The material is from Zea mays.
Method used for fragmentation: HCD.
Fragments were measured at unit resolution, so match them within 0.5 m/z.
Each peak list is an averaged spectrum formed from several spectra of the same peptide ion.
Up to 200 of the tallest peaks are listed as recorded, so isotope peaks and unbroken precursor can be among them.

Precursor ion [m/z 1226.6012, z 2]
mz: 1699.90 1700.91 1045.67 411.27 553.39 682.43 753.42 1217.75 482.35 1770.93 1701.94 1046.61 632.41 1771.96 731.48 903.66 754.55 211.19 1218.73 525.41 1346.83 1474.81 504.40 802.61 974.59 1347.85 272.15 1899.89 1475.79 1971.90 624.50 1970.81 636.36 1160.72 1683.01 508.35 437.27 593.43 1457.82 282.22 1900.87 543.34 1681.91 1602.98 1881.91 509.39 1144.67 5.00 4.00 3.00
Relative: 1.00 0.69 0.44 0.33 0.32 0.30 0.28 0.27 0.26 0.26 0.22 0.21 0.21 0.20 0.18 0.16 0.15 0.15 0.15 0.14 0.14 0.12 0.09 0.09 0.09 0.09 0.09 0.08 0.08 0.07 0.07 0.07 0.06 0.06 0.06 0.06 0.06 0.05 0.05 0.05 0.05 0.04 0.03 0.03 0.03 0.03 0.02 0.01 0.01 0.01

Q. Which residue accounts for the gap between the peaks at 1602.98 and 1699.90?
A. Gap of 96.92 observed, consistent with residue mass 97.05 for proline (P).

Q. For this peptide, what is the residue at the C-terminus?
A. Arginine [R].

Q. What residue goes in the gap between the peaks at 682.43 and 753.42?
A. Subtraction gives 70.99, which matches the residue mass of alanine (A) (71.04).

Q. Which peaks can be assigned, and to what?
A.
- 211.19: b2
- 411.27: b4
- 482.35: b5
- 504.40: y4
- 525.41: a6
- 553.39: b6
- 632.41: y5
- 682.43: b7
- 731.48: y6
- 753.42: b8
- 754.55: b8 isotope
- 802.61: y7
- 903.66: y8
- 974.59: y9
- 1045.67: y10
- 1046.61: y10 isotope
- 1160.72: y11
- 1346.83: y13
- 1347.85: y13 isotope
- 1457.82: y14-NH3
- 1474.81: y14
- 1475.79: y14 isotope
- 1602.98: y15
- 1681.91: y16-H2O
- 1683.01: y16-NH3
- 1699.90: y16
- 1700.91: y16 isotope
- 1770.93: y17
- 1771.96: y17 isotope
- 1881.91: y18-H2O
- 1899.89: y18
- 1900.87: y18 isotope

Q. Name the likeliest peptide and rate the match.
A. PLEAAAEAPQQEGDAATAVQEISR - very high

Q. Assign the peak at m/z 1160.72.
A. For m/z 1160.72, the assignment is y11: the last 11 residues (DAATAVQEISR), charge 1+.

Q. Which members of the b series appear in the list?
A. b2, b4, b5, b6, b7 and b8.

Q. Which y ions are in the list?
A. y4, y5, y6, y7, y8, y9, y10, y11, y13, y14, y15, y16, y17 and y18.